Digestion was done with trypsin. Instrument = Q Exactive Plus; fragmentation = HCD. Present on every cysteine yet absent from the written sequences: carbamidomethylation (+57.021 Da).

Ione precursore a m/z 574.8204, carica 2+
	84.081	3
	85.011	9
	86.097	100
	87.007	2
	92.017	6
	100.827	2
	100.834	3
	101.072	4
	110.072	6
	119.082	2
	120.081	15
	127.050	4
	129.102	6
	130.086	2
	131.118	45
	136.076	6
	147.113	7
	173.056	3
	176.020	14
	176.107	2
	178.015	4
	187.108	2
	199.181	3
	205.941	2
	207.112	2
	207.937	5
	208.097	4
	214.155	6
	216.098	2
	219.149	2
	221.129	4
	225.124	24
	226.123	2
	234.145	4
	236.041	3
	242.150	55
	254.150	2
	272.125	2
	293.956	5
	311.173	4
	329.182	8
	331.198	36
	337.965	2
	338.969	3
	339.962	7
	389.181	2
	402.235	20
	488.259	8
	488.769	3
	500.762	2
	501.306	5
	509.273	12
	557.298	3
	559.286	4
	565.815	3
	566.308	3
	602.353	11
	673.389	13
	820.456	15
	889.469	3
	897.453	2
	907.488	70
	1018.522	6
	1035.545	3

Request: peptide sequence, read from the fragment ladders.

Neutral mass 1147.626 Da (precursor m/z 574.8204, 2+).

y series (read from the C-terminus; start 19.018, water plus a proton):
y1 147.113: +128.095 = K
y2 234.145: +87.032 = S
y3 331.198: +97.053 = P
y4 402.235: +71.037 = A
y5 501.306: +99.071 = V
y6 602.353: +101.047 = T
y7 673.389: +71.036 = A
y8 820.456: +147.067 = F
y9 907.488: +87.032 = S
y10 1035.545: +128.057 = Q
The last y ion falls 113.09 short of MH+, which corresponds to L/I

b series, read from the N-terminus, starting from a proton (1.007):
b2 242.150: +241.143 = a gap that fits L/I + Q (order open)
b3 329.182: +87.032 = S

The peptide that matches is LQSFATVAPSK, with a calculated mass of 1147.624 Da. These steps cannot tell L from I.

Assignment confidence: 99%
Peak labels:
| m/z | ion |
|---|---|
| 86.10 | imm L/I |
| 907.49 | y9 |
| 242.15 | b2 |
| 331.20 | y3 |
| 225.12 | b2-17 |
| 402.24 | y4 |
| 820.46 | y8 |
| 120.08 | imm F |
| 673.39 | y7 |
| 509.27 | y10-18(2+) |
| 602.35 | y6 |
| 329.18 | b3 |
| 147.11 | y1 |
| 214.16 | a2 |
| 1018.52 | y10-17 |
| 129.10 | y1-18 |
| 501.31 | y5 |
| 101.07 | imm Q |
| 311.17 | b3-18 |
| 234.15 | y2 |
| 1035.55 | y10 |
| 565.82 | precursor-18(2+) |
| 566.31 | precursor-17(2+) |
| 84.08 | imm K-17 |
| 216.10 | int. QS |
| 130.09 | y1-17 |